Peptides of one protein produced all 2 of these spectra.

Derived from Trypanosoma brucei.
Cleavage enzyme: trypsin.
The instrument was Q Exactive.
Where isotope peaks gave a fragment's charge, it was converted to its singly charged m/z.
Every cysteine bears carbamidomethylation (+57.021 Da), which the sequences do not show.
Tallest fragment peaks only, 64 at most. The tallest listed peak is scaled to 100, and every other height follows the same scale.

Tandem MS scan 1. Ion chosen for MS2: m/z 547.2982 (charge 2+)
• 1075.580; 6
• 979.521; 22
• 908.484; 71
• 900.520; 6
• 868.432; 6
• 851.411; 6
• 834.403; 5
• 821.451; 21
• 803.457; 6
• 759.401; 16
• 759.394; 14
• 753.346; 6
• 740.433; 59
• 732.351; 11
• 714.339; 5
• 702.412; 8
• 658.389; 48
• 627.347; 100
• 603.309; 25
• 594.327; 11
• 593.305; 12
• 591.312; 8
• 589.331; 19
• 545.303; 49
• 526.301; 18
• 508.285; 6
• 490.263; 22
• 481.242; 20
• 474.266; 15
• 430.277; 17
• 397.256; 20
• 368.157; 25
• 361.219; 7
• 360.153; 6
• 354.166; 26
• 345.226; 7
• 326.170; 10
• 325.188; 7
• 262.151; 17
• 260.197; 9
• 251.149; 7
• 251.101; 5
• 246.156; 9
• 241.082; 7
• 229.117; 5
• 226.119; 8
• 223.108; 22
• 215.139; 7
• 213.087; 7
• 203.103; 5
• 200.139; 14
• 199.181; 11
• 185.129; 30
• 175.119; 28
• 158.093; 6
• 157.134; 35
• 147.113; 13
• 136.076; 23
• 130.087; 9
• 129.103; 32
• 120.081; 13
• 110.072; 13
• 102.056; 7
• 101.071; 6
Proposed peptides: {"[-17.0265]-QELLTEHIK": "very high"}
Assigned peaks: {"147.113": "y1", "260.197": "y2", "397.256": "y3", "526.301": "y4", "627.347": "y5", "740.433": "y6", "241.082": "b2", "354.166": "b3", "834.403": "b7", "129.103": "y1-H2O", "130.087": "y1-NH3", "508.285": "y4-H2O", "213.087": "a2", "326.170": "a3", "368.157": "internal TEH", "481.242": "internal LTEH", "101.071": "immonium Q", "102.056": "immonium E", "110.072": "immonium H"}

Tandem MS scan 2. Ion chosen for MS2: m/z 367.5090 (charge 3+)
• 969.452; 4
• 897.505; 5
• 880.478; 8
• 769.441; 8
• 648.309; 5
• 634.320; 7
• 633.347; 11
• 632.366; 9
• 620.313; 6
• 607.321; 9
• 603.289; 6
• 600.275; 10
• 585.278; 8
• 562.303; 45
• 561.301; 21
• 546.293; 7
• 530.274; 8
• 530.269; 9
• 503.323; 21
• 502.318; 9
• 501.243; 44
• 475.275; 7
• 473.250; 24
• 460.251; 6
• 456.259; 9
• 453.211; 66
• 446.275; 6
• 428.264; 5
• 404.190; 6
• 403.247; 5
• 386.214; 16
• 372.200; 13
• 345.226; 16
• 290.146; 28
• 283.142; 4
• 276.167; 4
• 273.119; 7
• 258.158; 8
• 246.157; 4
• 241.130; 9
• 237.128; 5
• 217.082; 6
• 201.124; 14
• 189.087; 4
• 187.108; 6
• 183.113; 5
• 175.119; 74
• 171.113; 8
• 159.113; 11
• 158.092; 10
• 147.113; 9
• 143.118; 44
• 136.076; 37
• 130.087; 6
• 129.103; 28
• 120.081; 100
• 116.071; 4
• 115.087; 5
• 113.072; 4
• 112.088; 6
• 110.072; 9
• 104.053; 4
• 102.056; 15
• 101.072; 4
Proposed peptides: {"TRNEFYDR": "very high"}
Assigned peaks: {"175.119": "y1", "290.146": "y2", "453.211": "y3", "600.275": "y4", "258.158": "b2", "372.200": "b3", "501.243": "b4", "648.309": "b5", "158.092": "y1-NH3", "273.119": "y2-NH3", "241.130": "b2-NH3", "473.250": "a4", "620.313": "a5", "102.056": "immonium E", "112.088": "immonium R-NH3", "120.081": "immonium F", "136.076": "immonium Y"}

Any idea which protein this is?
Vacuolar proton pump subunit B (Tb11.01.3560, Q383B1).

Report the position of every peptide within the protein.
QELLTEHIK (14-22), TRNEFYDR (483-490).

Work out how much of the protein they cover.
3% of the sequence (17 out of 495 residues).